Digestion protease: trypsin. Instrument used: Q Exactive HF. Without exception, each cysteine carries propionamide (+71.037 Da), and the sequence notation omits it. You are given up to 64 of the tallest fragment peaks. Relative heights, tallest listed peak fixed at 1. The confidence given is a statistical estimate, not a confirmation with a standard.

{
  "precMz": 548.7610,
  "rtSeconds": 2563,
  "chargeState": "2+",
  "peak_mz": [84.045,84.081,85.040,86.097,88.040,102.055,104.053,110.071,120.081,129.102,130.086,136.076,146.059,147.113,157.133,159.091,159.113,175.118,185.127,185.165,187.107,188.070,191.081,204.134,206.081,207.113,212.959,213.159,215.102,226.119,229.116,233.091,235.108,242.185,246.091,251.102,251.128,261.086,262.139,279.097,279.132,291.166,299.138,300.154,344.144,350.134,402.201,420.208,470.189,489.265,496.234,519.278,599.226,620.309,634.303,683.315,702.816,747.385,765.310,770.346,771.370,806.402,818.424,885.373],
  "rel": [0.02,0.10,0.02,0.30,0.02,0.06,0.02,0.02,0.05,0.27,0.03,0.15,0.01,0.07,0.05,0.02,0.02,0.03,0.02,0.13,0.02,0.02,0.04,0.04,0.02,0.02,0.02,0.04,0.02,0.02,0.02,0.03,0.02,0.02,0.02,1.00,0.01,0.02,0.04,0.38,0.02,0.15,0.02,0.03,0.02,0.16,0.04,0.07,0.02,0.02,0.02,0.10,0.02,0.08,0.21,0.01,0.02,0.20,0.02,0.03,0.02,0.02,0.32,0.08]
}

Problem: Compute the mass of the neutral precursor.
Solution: Applying (m/z − 1.00728) × 2 yields 1095.507 Da.

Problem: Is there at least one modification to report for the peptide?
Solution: No, none to report.

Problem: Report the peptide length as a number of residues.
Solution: It contains 10 residues.

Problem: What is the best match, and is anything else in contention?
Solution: DYALDVESGK
Assignment confidence: firm, 99%

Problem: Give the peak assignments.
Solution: 147.11 (y1) | 204.13 (y2) | 291.17 (y3) | 420.21 (y4) | 519.28 (y5) | 634.30 (y6) | 747.39 (y7) | 818.42 (y8) | 279.10 (b2) | 350.13 (b3) | 129.10 (y1-H2O) | 130.09 (y1-NH3) | 187.11 (y2-NH3) | 402.20 (y4-H2O) | 261.09 (b2-H2O) | 88.04 (a1) | 251.10 (a2) | 157.13 (int AL-CO) | 185.13 (int AL) | 207.11 (int YA-CO) | 215.10 (int DV) | 229.12 (int LD) | 235.11 (int YA) | 300.15 (int ALD) | 344.14 (int DVE) | 84.05 (imm. E-H2O) | 84.08 (imm. K-NH3) | 86.10 (imm. L/I) | 102.06 (imm. E) | 136.08 (imm. Y)

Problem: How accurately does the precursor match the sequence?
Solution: Using the theoretical m/z of 548.7615, one obtains an error of -0.9 ppm.

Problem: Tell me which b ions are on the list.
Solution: b2 and b3.

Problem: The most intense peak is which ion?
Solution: Peak m/z 251.102 -> a2: the first 2 residues (DY), charge 1+, minus CO.